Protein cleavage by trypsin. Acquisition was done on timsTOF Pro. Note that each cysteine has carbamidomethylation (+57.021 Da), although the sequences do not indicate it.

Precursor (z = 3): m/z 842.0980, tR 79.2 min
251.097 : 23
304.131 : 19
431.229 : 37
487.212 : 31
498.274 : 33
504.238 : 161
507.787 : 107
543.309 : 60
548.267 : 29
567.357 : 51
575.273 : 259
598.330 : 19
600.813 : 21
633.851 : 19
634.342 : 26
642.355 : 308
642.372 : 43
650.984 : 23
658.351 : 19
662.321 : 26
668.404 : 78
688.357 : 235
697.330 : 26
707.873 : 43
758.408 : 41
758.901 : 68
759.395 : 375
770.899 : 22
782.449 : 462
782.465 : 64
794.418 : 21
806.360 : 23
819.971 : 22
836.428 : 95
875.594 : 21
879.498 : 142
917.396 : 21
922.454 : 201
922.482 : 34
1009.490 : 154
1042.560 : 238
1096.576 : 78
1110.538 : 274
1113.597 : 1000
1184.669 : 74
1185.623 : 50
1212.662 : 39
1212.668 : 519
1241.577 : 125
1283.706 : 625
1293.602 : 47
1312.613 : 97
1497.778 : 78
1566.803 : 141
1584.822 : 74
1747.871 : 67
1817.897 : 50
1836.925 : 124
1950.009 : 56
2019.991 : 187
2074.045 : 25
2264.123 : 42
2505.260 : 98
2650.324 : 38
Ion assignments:
| m/z | ion |
|---|---|
| 504.238 | y4 |
| 575.273 | y5 |
| 688.357 | y6 |
| 759.395 | y7 |
| 922.454 | y8 |
| 1009.490 | y9 |
| 1110.538 | y10 |
| 1241.577 | y11 |
| 1312.613 | y12 |
| 567.357 | b5 |
| 668.404 | b6 |
| 782.449 | b7 |
| 879.498 | b8 |
| 1042.560 | b9 |
| 1113.597 | b10 |
| 1212.668 | b11 |
| 1283.706 | b12 |
| 642.355 | b12(2+) |
| 707.873 | b13(2+) |
| 1836.925 | b17 |
| 1950.009 | b18 |
| 2264.123 | b21 |
| 487.212 | y4-NH3 |
| 1096.576 | b10-NH3 |
| 598.330 | b11-NH3(2+) |
| 1497.778 | b14-H2O |
| 1584.822 | b15-H2O |
| 1747.871 | b16-H2O |
| 1184.669 | a11 |
| 836.428 | parent-NH3(3+) |
| 304.131 | int. AMT |
| 431.229 | int. PYAV |
Suggested sequence: RLPSLTNPYAVAMTSYALANENK
Confidence: confident, 99%
Mods: none; Mass error: -2.8 ppm; Matched intensity: 81%; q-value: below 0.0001; Residues the ladder does not order: R1-L5, N20-E21, N22-K23